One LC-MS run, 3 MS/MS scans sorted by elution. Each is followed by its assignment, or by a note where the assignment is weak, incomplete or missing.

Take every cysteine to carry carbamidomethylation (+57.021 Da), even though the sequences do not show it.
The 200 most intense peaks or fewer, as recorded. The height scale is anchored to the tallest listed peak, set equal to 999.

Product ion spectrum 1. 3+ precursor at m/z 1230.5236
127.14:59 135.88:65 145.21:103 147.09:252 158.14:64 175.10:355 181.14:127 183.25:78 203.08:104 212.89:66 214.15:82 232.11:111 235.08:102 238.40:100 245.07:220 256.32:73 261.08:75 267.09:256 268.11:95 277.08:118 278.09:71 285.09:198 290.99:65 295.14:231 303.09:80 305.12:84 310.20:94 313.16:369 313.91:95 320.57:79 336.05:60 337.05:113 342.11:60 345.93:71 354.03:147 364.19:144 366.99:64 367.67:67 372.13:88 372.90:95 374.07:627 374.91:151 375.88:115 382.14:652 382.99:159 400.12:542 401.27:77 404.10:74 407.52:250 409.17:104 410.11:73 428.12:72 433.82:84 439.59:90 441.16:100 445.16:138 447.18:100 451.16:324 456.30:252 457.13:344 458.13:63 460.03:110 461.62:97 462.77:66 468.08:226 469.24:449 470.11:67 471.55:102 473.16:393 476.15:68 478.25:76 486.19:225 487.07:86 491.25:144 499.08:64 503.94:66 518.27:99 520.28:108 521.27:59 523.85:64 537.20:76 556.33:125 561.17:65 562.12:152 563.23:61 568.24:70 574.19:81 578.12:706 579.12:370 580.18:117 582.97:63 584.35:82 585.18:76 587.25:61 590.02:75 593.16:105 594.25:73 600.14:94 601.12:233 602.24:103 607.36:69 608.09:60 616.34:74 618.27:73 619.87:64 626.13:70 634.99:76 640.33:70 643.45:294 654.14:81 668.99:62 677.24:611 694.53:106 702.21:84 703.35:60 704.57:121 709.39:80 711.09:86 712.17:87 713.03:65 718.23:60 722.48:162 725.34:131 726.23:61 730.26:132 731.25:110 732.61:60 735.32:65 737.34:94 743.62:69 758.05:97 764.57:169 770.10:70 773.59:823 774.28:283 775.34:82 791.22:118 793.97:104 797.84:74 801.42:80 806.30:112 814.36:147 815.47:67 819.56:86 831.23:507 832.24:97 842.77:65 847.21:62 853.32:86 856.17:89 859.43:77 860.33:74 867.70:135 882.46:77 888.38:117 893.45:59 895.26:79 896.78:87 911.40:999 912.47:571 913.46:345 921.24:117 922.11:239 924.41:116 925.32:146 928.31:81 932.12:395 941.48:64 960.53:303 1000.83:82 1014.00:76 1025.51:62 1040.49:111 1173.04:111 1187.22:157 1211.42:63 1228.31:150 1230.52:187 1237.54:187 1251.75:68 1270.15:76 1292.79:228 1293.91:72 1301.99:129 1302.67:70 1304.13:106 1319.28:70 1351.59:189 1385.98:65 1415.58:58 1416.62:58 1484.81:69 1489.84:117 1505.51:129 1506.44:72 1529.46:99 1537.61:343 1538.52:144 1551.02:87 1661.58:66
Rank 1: QGSGSSQPMEVQ[Deamidated]EGYGFGSDDPYSSAEPHVSGMKR
Probability correct: 0.10
Could also be: QGSGSSQ[Deamidated]PMEVQEGYGFGSDDPYSSAEPHVSGMKR, probability 0.10; Q[Deamidated]GSGSSQPMEVQEGYGFGSDDPYSSAEPHVSGMKR, probability 0.10; something else, probability 0.70
The peaks do not settle the modification site.
Ions assigned for the leading candidate: imm(Y) 135.88, y1 175.10, a3 245.07, y2-H2O 285.09, y2 303.09, b5-NH3 400.12, b5-NH3 isotope 401.27, y8 2+ 456.30, y4-H2O 473.16, y4 491.25, y10 2+ 556.33, y5-NH3 561.17, y5 578.12, y12 2+ 643.45, y6 677.24, b8-NH3 712.17, y14 2+ 773.59, y7 814.36, y7 isotope 815.47, y8-H2O 893.45, y8 911.40, y8 isotope 912.47, y17 2+ 932.12, y18 2+ 960.53, y9 1040.49, y26 2+ 1415.58

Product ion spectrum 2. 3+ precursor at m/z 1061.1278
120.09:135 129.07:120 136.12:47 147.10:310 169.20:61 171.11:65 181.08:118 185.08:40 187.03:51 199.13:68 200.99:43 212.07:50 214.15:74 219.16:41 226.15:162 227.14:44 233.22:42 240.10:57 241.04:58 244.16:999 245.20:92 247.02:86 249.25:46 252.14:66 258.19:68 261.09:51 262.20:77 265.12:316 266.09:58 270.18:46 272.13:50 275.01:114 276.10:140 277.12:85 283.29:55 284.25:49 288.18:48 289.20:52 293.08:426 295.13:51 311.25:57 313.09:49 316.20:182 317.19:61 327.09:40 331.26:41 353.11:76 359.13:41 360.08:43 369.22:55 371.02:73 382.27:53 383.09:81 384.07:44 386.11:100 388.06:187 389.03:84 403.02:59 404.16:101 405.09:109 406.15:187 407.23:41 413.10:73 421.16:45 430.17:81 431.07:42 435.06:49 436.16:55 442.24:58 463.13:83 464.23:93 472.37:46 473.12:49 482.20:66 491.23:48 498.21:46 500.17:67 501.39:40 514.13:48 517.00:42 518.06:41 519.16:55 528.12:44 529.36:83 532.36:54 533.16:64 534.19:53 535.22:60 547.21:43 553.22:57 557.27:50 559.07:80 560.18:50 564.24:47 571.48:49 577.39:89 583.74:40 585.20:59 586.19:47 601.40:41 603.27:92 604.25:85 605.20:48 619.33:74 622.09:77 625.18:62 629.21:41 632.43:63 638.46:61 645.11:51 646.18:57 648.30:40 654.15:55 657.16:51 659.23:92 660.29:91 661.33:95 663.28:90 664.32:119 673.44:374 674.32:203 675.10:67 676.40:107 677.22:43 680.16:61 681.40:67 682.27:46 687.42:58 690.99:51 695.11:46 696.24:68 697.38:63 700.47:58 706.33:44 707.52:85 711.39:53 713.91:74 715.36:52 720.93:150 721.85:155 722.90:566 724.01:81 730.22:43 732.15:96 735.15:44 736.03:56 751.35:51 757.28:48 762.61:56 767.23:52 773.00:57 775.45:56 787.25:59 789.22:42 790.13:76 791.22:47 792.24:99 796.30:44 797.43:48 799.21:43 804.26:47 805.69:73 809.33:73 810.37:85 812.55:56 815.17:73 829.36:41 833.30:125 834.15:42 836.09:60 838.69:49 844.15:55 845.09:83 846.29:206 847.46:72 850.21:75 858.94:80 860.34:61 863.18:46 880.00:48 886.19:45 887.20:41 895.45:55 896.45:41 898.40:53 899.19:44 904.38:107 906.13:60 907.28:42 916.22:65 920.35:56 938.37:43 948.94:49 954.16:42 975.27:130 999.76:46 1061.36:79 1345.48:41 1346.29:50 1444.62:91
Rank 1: EYLFQEQYLCKDSMPTATEGDDEADPK isolated at M+1
Probability correct: 0.99
Monoisotopic mass: 3179.3587 Da
Ions assigned: imm(F) 120.09, y1-H2O 129.07, imm(Y) 136.12, y1 147.10, y2-H2O 226.15, y2 244.16, a2 265.12, b2-H2O 275.01, b2 293.08, y3 359.13, b3-H2O 388.06, b3 406.15, b3 isotope 407.23, y4 430.17, b4 553.22, y17 3+ 603.27, b5-H2O 663.28, b5-NH3 or y13-H2O 2+ 664.32, y13 2+ 673.44, y7 789.22, b6-H2O 792.24, b6 810.37, y8 846.29, y8 isotope 847.46, y17 2+ 904.38, b7 938.37, y9 975.27, y13 1345.48, y25 2+ 1444.62

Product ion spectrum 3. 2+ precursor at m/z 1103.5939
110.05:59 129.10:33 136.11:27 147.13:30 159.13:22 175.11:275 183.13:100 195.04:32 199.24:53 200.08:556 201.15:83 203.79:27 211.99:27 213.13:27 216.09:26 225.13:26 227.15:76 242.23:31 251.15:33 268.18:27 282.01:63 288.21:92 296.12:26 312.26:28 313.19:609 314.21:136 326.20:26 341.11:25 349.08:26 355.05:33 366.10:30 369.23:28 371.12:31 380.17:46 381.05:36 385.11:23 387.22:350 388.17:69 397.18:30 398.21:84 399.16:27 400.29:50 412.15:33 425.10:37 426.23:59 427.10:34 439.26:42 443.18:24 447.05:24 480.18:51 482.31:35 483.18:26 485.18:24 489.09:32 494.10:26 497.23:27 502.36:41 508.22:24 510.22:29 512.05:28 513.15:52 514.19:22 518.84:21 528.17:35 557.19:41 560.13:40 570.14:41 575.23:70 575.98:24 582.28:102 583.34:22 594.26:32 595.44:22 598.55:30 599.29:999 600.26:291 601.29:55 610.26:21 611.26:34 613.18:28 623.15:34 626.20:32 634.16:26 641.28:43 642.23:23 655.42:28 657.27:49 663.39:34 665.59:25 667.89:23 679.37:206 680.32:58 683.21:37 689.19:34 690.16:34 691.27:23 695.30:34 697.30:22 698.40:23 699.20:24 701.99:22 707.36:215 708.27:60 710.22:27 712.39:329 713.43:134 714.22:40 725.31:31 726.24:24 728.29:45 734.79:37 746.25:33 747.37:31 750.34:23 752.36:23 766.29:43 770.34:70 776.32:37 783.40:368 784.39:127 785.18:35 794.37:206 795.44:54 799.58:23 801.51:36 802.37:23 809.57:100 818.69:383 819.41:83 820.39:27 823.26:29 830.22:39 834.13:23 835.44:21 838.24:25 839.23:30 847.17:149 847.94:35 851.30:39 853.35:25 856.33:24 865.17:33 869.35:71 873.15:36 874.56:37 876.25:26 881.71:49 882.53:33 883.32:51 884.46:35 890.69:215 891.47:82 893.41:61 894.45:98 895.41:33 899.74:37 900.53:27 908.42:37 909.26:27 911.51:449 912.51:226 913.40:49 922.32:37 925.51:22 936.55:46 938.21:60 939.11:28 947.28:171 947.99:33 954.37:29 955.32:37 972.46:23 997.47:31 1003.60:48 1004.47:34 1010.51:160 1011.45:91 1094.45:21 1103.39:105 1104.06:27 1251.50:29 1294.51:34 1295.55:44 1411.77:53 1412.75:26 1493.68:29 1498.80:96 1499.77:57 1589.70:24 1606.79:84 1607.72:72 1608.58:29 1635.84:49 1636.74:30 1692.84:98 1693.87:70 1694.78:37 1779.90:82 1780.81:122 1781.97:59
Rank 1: AQLISGHSCQLVQALPDVIR isolated at M+1
Probability correct: 0.99
Monoisotopic mass: 2204.1736 Da
Ions assigned: imm(H) 110.05, y1 175.11, b2-NH3 183.13, b2 200.08, y2 288.21, b3-NH3 296.12, b3 313.19, y3-H2O 369.23, y3 387.22, y3 isotope 388.17, a4 398.21, b4 426.23, y4 502.36, y5-NH3 582.28, y5-NH3 isotope 583.34, y5 599.29, y5 isotope 600.26, a7 679.37, b7 707.36, b7 isotope 708.27, y6 712.39, y6 isotope 713.43, b8-H2O 776.32, y7 783.40, y7 isotope 784.39, b8 794.37, b8 isotope 795.44, y14-H2O 2+ 809.57, y14 2+ 818.69, y15 2+ 847.17, y16 2+ 890.69, y8-NH3 894.45, y8-NH3 isotope 895.41, y8 911.51, y8 isotope 912.51, y17 2+ 947.28, b9 954.37, y9 1010.51, y9 isotope 1011.45, y12 1411.77, y12 isotope 1412.75, b14 1493.68, y13 1498.80, y13 isotope 1499.77, b15 1606.79, b15 isotope 1607.72, y14 1635.84, y14 isotope 1636.74, y15 1692.84, y15 isotope 1693.87, y16 1779.90

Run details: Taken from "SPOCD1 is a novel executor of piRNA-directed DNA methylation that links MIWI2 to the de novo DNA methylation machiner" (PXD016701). The sample analysed here came from Mus musculus. The study asks how the piRNA-guided protein MIWI2 directs de novo DNA methylation of young transposable elements in male foetal germ cells. Anti-HA affinity purifications from foetal testes of mice carrying HA-tagged SPOCD1 were compared with the same purification from wild-type testes to find SPOCD1-associated proteins, with lysates treated with benzonase. The proteins had been digested by trypsin. Acquisition details: instrument Orbitrap Fusion Lumos, fragmentation HCD. Fragment m/z values are accurate only to about 0.5.